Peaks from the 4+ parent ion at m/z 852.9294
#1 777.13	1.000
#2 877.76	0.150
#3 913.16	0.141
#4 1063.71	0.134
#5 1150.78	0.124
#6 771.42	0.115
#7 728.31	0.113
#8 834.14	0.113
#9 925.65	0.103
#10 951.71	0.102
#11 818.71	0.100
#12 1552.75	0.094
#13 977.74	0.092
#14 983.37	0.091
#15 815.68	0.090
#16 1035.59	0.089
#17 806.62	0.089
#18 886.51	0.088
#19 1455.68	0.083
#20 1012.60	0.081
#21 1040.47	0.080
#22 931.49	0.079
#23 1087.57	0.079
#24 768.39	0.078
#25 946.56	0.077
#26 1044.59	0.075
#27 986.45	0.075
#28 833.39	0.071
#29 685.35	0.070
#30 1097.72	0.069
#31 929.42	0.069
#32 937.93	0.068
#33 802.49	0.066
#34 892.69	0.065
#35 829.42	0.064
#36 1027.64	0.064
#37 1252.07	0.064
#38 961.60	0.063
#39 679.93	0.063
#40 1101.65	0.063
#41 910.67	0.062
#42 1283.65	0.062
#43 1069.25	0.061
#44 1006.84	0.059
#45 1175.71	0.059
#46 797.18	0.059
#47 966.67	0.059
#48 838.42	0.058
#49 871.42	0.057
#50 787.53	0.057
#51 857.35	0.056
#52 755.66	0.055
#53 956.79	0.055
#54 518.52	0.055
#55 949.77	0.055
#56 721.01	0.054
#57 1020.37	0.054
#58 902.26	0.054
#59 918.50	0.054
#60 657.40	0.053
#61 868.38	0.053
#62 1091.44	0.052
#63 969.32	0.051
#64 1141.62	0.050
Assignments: 1044.59 (y9), 1101.65 (y10), 679.93 (y13++), 1455.68 (y14), 728.31 (y14++), 1552.75 (y15), 777.13 (y15++), 833.39 (y16++), 925.65 (y18++), 1063.71 (y20++), 857.35 (b9), 986.45 (b10), 1087.57 (b11), 815.68 (b16++), 977.74 (b19++), 886.51 (b27+++), 983.37 (b29+++), 768.39 (b8-H2O)
Proposed peptide: ATKSPDEGAETPVYLALLPPGAEGPHGQYVSEK
Confidence in the match: 90%
Close rivals: -
Modifications: none; Precursor mass error: -0.0 ppm; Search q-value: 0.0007; Source protein: carbonyl reductase (NADPH) (LOC110076832, A0A6J0TFR2); Residues: 239-271; Organism: Pogona vitticeps; Precursor neutral mass: 3407.688 Da; Order not shown by the fragments: A1-A9, P12-V13, Y14-L15, G21-E23, P25-G27, Q28-Y29, V30-K33

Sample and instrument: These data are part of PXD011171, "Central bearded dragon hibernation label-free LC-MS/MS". Species of origin: Pogona vitticeps. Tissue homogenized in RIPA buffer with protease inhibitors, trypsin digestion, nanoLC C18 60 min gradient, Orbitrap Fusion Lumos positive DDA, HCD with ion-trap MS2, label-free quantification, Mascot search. For digestion, trypsin was used. Instrument: Orbitrap Fusion Lumos. Low-resolution MS/MS; allow 0.5 m/z on fragment masses.